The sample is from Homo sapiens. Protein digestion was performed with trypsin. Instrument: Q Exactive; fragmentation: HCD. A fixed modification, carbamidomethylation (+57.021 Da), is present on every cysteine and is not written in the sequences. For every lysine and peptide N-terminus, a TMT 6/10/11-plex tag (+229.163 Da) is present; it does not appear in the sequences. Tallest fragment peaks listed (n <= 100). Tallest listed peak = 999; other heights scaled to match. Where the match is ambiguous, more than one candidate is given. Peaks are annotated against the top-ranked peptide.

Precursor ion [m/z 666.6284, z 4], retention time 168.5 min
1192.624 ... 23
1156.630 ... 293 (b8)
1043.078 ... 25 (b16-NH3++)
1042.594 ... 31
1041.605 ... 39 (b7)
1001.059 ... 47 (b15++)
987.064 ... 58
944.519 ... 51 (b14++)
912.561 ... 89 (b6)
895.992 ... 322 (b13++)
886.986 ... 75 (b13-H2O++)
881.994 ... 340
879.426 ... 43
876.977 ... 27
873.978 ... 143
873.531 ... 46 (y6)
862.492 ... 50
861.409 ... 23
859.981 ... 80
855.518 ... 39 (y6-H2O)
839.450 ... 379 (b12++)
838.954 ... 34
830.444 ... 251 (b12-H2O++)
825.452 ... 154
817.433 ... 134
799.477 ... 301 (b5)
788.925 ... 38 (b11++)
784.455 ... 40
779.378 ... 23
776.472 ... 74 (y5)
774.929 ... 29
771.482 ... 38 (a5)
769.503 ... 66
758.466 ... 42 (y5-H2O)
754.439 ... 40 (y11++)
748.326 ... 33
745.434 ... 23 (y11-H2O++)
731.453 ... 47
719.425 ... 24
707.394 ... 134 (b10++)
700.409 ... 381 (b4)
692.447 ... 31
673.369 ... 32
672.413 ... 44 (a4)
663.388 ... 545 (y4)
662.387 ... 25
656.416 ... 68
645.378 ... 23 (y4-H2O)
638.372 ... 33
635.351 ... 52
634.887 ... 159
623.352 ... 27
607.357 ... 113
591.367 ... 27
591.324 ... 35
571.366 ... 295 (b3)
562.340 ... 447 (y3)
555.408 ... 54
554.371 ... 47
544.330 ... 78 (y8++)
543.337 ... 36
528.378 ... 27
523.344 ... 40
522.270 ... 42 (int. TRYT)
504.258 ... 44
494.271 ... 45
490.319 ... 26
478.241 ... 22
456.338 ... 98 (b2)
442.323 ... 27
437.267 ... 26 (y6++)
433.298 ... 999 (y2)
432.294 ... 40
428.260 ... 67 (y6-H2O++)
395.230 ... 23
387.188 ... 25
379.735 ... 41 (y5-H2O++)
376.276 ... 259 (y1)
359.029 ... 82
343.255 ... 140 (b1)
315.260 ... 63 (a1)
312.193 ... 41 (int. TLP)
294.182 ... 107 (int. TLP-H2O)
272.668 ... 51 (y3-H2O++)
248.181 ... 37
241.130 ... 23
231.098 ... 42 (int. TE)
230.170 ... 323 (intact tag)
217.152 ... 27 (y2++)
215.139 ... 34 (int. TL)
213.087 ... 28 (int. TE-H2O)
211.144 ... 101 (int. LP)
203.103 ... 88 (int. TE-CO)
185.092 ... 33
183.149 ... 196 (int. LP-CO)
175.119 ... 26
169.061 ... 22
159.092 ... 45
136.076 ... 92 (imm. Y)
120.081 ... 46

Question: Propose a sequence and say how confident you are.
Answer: LIDEVIEDTRYTLPLTEGK (very strong)

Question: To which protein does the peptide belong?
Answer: Myoferlin (MYOF, Q9NZM1), residues 694 to 712.

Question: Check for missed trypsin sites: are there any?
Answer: Missed sites: 1, after R10.

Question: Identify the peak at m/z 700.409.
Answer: Ion b4 is the peak at m/z 700.409: the first 4 residues (LIDE), charge 1+.